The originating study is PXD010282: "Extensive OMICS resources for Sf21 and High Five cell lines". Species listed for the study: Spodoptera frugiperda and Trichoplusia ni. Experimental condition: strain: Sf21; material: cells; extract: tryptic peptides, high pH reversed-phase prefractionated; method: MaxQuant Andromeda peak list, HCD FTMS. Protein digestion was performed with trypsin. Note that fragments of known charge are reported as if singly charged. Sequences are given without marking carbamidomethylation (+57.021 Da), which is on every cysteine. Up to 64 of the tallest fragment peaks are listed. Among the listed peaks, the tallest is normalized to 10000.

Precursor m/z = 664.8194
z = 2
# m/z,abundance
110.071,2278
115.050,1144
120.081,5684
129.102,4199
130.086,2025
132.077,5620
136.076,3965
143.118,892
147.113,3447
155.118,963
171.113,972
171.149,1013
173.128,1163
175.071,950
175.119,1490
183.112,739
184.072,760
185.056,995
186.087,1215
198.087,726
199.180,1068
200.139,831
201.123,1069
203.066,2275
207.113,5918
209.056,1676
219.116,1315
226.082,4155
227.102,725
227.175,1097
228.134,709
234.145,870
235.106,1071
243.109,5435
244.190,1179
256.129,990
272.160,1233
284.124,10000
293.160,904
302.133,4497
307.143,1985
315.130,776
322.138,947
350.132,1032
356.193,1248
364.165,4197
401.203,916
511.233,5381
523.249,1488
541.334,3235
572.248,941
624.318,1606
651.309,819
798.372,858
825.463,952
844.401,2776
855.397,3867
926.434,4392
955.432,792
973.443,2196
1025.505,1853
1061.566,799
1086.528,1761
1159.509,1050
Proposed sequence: NQLEGYIFGCK
How sure: 99%
Modified residues: only the fixed ones
Monoisotopic mass: 1327.6231 Da
Precursor error: +0.9 ppm
Bond coverage: 8 of 10
Order not shown by the fragments: N1-Q2, G5-Y6
Peaks accounted for: {"120.08": "immonium F", "129.10": "y1-H2O", "130.09": "y1-NH3", "136.08": "immonium Y", "147.11": "y1", "226.08": "b2-NH3", "243.11": "b2", "307.14": "y2", "350.13": "int(EGY)", "356.19": "b3", "364.17": "y3", "511.23": "y4", "624.32": "y5", "844.40": "y7", "955.43": "y8-H2O", "973.44": "y8", "1086.53": "y9"}